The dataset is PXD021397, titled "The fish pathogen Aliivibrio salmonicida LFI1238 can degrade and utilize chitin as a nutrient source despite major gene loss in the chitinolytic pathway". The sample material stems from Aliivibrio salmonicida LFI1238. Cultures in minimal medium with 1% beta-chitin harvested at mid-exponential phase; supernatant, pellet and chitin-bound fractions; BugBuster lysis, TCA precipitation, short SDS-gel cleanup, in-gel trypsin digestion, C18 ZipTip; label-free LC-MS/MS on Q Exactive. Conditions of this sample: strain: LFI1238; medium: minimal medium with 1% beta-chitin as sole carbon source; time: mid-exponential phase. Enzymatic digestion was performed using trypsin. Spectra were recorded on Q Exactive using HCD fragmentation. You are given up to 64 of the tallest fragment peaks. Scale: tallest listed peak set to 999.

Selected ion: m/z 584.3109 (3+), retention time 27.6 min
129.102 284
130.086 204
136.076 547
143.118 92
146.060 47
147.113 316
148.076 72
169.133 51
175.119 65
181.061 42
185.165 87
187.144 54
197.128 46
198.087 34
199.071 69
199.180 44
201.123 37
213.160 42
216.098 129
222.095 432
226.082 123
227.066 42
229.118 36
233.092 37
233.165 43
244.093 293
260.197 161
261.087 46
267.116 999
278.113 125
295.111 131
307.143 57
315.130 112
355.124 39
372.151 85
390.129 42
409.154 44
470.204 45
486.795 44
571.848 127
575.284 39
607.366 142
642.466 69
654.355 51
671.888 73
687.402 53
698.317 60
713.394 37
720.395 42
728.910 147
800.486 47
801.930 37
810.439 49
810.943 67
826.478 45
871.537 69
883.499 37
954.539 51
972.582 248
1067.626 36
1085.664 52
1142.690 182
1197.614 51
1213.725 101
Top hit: MYNEAGITNDRILIK
Confidence: 99%
Formula: C76H127N21O24S
Theoretical neutral mass: 1749.9084 Da
Error: +1.4 ppm
Intensity explained: 72%
Bond coverage: 12 of 14
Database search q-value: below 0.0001
Neutral mass: 1749.911 Da
Order not fixed by the main ion series: N9-D10, R11-I12
Fragment matches: 147.113 [y1], 260.197 [y2], 187.144 [y3++], 642.466 [y5], 871.537 [y7], 972.582 [y8], 486.795 [y8++], 1085.664 [y9], 1142.690 [y10], 571.848 [y10++], 1213.725 [y11], 607.366 [y11++], 671.888 [y12++], 728.910 [y13++], 810.439 [y14++], 295.111 [b2], 409.154 [b3], 129.102 [y1-H2O], 130.086 [y1-NH3], 720.395 [y13-NH3++], 801.930 [y14-NH3++], 267.116 [a2], 198.087 [int TN-H2O], 216.098 [int TN], 226.082 [int NE-H2O], 244.093 [int NE], 278.113 [int YN], 315.130 [int NEA], 372.151 [int NEAG], 136.076 [imm. Y], 810.943 [y14++ iso1]